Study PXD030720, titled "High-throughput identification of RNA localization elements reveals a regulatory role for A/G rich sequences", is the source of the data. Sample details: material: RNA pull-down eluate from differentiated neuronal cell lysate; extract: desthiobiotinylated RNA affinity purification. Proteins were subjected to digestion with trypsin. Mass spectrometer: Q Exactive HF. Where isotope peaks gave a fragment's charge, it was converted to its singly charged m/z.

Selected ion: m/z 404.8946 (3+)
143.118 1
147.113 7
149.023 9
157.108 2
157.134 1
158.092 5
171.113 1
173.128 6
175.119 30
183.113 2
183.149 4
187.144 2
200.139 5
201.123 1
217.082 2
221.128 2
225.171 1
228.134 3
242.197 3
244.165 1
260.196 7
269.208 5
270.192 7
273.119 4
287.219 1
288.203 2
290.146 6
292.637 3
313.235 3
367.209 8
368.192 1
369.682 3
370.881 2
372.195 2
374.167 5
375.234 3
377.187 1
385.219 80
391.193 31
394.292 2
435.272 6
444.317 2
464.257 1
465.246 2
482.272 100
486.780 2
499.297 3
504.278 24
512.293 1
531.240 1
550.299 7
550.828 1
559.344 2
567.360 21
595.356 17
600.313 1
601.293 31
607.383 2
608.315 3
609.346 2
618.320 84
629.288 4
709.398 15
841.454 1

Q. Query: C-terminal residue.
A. The residue is arginine (R).

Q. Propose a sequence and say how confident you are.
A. RLDPINLTDR
How sure: confident

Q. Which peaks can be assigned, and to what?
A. {"157.108": "y1-H2O+", "158.092": "y1-NH3+", "175.119": "y1+", "200.139": "internal IN-CO", "217.082": "internal TD", "228.134": "internal IN", "242.197": "a2+", "270.192": "b2+", "273.119": "y2-NH3+", "290.146": "y2+", "367.209": "b3-H2O+", "368.192": "b3-NH3+", "374.167": "y3-NH3+", "385.219": "b3+", "391.193": "y3+", "464.257": "b4-H2O+", "465.246": "b4-NH3+", "482.272": "b4+", "504.278": "y4+", "567.360": "a5+", "595.356": "b5+", "600.313": "y5-H2O+", "601.293": "y5-NH3+", "618.320": "y5+", "709.398": "b6+"}

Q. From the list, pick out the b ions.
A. b2, b3, b4, b5 and b6.

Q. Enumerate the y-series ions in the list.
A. y1, y2, y3, y4 and y5.

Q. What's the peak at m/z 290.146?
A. m/z 290.146 is identified as y2+, representing the last 2 residues (DR), charge 1+.

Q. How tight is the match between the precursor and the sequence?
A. Using the theoretical m/z of 404.8947, one obtains an error of -0.2 ppm.